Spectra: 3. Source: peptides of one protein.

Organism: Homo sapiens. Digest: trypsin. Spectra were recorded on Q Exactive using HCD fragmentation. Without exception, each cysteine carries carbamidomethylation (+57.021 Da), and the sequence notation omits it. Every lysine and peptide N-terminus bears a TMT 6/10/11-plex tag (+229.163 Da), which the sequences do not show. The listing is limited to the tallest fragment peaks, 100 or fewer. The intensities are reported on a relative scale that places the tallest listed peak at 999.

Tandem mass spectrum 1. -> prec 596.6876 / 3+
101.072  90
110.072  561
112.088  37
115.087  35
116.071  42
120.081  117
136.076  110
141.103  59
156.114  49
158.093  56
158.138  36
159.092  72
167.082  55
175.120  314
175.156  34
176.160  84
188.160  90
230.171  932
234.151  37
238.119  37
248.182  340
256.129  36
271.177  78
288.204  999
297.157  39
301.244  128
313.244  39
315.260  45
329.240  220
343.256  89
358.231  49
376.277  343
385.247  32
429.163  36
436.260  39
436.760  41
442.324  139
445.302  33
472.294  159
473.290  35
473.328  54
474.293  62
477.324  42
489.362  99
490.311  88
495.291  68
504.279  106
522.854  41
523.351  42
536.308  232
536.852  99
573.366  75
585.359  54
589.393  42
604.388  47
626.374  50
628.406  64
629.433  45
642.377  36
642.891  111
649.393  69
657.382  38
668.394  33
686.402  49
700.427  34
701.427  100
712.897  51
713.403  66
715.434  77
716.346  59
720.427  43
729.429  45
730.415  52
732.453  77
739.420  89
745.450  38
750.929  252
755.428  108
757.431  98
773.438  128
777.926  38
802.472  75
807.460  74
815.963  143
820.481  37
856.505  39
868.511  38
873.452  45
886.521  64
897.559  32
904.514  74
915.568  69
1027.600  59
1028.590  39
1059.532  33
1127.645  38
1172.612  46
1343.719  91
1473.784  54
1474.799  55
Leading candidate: VLWSKPDTDLR
ID confidence: 99%
Annotation:
Imm-R-NH3: 112.088
y1-NH3: 158.093
Imm-W: 159.092
y1: 175.120
intact tag: 230.171
y2-NH3: 271.177
y2: 288.204
a1: 301.244
b1: 329.240
int. PDTD: 429.163
b2: 442.324
y4: 504.279
b5++: 536.852
b3: 628.406
b7++: 642.891
int. SKPD: 657.382
b4: 715.434
y10++: 730.415
b9++: 750.929

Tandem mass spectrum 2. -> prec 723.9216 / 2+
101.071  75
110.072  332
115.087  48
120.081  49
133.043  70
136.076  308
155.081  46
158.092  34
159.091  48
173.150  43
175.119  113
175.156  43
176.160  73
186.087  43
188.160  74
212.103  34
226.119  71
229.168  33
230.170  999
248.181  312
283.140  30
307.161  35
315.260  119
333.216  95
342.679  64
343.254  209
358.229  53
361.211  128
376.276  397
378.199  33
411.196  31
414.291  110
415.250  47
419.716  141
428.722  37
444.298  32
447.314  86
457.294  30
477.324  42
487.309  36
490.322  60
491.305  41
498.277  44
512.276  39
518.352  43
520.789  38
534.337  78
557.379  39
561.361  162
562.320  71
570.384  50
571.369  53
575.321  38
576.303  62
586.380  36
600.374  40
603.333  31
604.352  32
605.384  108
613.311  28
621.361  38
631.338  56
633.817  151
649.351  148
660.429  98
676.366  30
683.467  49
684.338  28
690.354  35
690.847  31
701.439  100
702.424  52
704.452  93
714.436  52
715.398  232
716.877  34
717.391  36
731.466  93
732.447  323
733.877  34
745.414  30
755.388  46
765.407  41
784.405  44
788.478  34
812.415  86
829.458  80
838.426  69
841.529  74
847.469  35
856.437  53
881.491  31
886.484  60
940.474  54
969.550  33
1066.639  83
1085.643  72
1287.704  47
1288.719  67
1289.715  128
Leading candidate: LAWDPTGTK
ID confidence: 99%
Annotation:
Imm-W: 159.091
intact tag: 230.170
a1: 315.260
b1: 343.254
y1: 376.276
b2: 414.291
y2: 477.324
b3: 600.374
y5-H2O: 714.436
b4: 715.398
y5: 732.447
y6-H2O: 829.458
y6: 847.469

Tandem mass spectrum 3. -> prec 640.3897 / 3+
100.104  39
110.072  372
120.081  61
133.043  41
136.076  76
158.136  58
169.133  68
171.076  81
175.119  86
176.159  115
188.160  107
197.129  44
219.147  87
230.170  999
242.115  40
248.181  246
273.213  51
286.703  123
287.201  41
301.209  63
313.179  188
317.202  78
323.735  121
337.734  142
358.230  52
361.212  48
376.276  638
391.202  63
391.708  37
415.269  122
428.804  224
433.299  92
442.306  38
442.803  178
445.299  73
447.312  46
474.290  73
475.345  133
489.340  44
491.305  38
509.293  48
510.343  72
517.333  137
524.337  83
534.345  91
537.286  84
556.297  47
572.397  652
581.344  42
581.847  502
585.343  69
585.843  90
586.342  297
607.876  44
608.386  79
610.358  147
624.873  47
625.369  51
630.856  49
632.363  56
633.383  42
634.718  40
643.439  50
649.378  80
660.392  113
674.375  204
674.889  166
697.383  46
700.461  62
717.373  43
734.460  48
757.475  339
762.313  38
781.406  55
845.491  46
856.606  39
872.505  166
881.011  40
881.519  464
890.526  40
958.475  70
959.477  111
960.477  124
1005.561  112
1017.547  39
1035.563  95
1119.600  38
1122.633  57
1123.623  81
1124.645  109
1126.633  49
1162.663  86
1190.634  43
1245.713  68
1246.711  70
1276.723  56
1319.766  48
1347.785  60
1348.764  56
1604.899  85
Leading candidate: SKPIYDGGAPVK
ID confidence: 99%
Annotation:
Imm-Y: 136.076
intact tag: 230.170
y3++: 286.703
b1: 317.202
b2++: 337.734
y1: 376.276
b4++: 442.803
y2: 475.345
b5++: 524.337
y3: 572.397
b6++: 581.847
b7++: 610.358
p-NH3+++: 634.718
y4: 643.439
y5: 700.461
y6: 757.475
y7: 872.505
y8-H2O: 1017.547
y8: 1035.563
y10: 1245.713
y10 isotope: 1246.711
b8: 1276.723
a9: 1319.766
b9: 1347.785

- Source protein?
  Titin (TTN, Q8WZ42).